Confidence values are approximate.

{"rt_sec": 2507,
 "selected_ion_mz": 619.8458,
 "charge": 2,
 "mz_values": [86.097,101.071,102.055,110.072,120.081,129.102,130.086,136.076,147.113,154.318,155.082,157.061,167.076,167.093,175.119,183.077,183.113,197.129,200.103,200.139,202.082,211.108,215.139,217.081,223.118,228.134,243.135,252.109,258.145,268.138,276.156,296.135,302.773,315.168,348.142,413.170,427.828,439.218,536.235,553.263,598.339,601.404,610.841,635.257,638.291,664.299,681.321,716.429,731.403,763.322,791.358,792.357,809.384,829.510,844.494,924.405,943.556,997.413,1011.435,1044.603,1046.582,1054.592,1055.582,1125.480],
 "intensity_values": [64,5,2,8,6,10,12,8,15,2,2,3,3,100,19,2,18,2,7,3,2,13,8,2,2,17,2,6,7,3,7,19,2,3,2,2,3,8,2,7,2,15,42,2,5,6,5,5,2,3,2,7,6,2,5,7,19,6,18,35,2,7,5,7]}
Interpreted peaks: 175.119 y1; 601.404 y5; 716.429 y6; 829.510 y7; 943.556 y8; 1044.603 y9; 296.135 b2; 638.291 b5; 167.093 a1; 268.138 a2; 610.841 precursor-H2O²⁺; 200.139 internal NI-CO; 217.081 internal DT; 228.134 internal NI; 86.097 Imm-L/I; 110.072 Imm-H
Possible identities:
1. H[Carbamidomethyl]TNIDTVIIR, probability 0.80
2. [Carbamidomethyl]-HTNIDTVIIR, probability 0.10
Protein match: Isocitric dehydrogenase subunit beta (Idh3b, Q9VD58)
Species: Drosophila melanogaster

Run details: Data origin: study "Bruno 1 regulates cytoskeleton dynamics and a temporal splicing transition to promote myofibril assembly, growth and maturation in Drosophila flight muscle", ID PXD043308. The material is from Drosophila melanogaster. Sample details: material: flight muscle. The proteins had been digested by trypsin. MS/MS on Q Exactive HF, fragmentation by HCD.